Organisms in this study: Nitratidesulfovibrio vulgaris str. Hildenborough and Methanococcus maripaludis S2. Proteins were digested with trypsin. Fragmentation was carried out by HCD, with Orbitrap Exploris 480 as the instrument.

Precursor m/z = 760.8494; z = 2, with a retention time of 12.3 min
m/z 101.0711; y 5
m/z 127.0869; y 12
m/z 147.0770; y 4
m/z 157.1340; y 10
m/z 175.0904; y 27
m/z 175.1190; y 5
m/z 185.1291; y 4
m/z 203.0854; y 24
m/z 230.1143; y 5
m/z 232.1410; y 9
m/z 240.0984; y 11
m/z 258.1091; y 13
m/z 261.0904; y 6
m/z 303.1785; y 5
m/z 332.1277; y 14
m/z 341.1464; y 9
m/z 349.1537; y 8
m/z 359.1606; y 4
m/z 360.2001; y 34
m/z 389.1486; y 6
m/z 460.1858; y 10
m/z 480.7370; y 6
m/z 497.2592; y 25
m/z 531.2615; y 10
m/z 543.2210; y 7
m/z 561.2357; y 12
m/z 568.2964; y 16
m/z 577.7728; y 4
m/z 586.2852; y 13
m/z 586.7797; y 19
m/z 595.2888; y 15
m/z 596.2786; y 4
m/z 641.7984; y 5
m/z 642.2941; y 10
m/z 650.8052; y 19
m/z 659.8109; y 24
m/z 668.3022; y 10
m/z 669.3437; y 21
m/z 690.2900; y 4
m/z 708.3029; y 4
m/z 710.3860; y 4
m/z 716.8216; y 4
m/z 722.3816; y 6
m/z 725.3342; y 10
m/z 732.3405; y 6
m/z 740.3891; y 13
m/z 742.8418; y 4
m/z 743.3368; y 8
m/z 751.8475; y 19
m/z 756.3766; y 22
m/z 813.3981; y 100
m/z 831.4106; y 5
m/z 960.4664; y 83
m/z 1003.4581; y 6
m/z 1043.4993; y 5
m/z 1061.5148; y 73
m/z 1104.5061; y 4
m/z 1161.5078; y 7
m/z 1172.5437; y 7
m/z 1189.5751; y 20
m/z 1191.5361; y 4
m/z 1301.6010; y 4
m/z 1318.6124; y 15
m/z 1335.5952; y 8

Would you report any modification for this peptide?
Negative.

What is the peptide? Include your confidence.
AMEQTFGSTAHGAGR
Probability: 99%

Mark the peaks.
y1 +R	175.12
y2 +G	232.14
y3 +A	303.18
y4 +G	360.20
y5 +H	497.26
y6 +A	568.30
y7 +T	669.34
y8 +S	756.38
y9 +G	813.40
y10 +F	960.47
y10^2	480.74
y11 +T	1061.51
y11^2	531.26
y12 +Q	1189.58
y12^2	595.29
y13 +E	1318.61
y13^2	659.81
y14^2 +M	725.33
b2 +AM	203.09
b3 +E	332.13
b4 +Q	460.19
b5 +T	561.24
b6 +F	708.30
b11	1161.51
y11-H2O	1043.50
y12-NH3	1172.54
y12-H2O^2	586.29
y12-NH3^2	586.78
y13-NH3	1301.60
y13-H2O^2	650.81
y14-NH3^2	716.82
b5-H2O	543.22
b6-H2O	690.29
a2	175.09
prec-H2O^2	751.85
internal QT	230.11
internal EQ-H2O	240.10
internal EQ	258.11
internal ME	261.09
internal MEQ	389.15
immonium Q	101.07